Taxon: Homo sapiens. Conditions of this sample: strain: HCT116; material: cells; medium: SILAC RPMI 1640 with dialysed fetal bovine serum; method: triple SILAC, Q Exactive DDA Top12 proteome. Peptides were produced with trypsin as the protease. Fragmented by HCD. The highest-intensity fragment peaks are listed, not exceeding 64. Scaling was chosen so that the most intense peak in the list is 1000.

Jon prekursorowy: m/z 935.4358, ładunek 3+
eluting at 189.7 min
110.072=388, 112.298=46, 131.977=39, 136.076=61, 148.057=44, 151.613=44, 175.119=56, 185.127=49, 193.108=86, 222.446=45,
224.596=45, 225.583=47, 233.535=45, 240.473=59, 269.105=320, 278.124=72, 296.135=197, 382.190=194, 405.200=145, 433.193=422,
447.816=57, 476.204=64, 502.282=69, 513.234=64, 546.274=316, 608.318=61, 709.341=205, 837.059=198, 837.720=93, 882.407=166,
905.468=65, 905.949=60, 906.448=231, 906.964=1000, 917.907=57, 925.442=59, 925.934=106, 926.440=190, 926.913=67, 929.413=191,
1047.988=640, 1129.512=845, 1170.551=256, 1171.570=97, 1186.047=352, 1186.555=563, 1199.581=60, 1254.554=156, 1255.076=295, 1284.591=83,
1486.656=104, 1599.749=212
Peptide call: ASHHIYPYSSSQDDEEWLRPVMR selected as M+1
Certainty: 0.90
Modifications: none; Molecular formula: C123H179N35O39S; Calculated monoisotopic mass: 2802.2820 Da; Organism: Homo sapiens; Precursor neutral mass: 2803.286 Da (M+1 peak); Order not fixed by the main ion series: A1-S2, P7-D14, E15-R19, P20-M22
Annotated peaks:
110.072=388 = Imm-H, 112.298=46 = none, 131.977=39 = none, 136.076=61 = Imm-Y, 148.057=44 = none, 151.613=44 = none, 175.119=56 = y1, 185.127=49 = none, 193.108=86 = none, 222.446=45 = none,
224.596=45 = none, 225.583=47 = none, 233.535=45 = none, 240.473=59 = none, 269.105=320 = none, 278.124=72 = b3-H2O, 296.135=197 = b3, 382.190=194 = none, 405.200=145 = a4, 433.193=422 = b4,
447.816=57 = none, 476.204=64 = none, 502.282=69 = y4, 513.234=64 = none, 546.274=316 = b5, 608.318=61 = y9++, 709.341=205 = b6, 837.059=198 = none, 837.720=93 = none, 882.407=166 = y21+++,
905.468=65 = none, 905.949=60 = none, 906.448=231 = none, 906.964=1000 = none, 917.907=57 = none, 925.442=59 = none, 925.934=106 = none, 926.440=190 = none, 926.913=67 = none, 929.413=191 = none,
1047.988=640 = y17++, 1129.512=845 = y18++, 1170.551=256 = none, 1171.570=97 = none, 1186.047=352 = y19++, 1186.555=563 = y19++ iso1, 1199.581=60 = none, 1254.554=156 = none, 1255.076=295 = none, 1284.591=83 = none,
1486.656=104 = none, 1599.749=212 = none